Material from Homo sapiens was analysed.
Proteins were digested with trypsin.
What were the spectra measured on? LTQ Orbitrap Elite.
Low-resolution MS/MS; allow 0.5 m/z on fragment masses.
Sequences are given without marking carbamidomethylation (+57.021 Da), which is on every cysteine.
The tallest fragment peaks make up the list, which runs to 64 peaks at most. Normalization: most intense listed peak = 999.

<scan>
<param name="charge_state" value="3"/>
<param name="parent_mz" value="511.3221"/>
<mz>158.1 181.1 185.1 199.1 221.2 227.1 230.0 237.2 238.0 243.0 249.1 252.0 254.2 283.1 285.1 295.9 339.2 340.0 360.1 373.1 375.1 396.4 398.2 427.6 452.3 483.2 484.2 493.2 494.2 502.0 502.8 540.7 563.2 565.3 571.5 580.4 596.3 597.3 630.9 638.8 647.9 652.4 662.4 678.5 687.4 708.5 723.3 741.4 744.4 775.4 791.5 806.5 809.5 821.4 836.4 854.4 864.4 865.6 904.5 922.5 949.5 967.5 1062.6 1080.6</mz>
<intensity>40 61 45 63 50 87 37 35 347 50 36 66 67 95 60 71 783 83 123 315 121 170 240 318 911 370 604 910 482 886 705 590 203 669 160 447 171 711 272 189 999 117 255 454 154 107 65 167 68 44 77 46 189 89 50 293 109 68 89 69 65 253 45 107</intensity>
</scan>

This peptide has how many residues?
15 residues in total.

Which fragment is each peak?
ion	m/z
y1 +R(+6.02)	181.1
y2 +G	238.0
y3 +T	339.2
y4 +L	452.3
y5 +I	565.3
y5 2+	283.1
y6 +I	678.5
y7 +L	791.5
y7 2+	396.4
y8 +I	904.5
y11 2+ +PGT	580.4
y12 2+ +T	630.9
y13 2+ +I	687.4
b4	373.1
b8	741.4
b9 +L	854.4
b9 2+	427.6
b10 +I	967.5
b10 2+	484.2
b11 +I	1080.6
b11 2+	540.7
b12 2+ +L	597.3
b13 2+ +T	647.9
y2-NH3	221.2
y11-H2O 2+	571.5
b3-H2O	254.2
b8-H2O	723.3
b9-H2O	836.4
b10-H2O	949.5
b13-H2O 2+	638.8

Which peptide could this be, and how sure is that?
ASITPGTILIILTGR(+6.02) 99%

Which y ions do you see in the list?
y1, y2, y3, y4, y5, y6, y7, y8, y11, y12 and y13.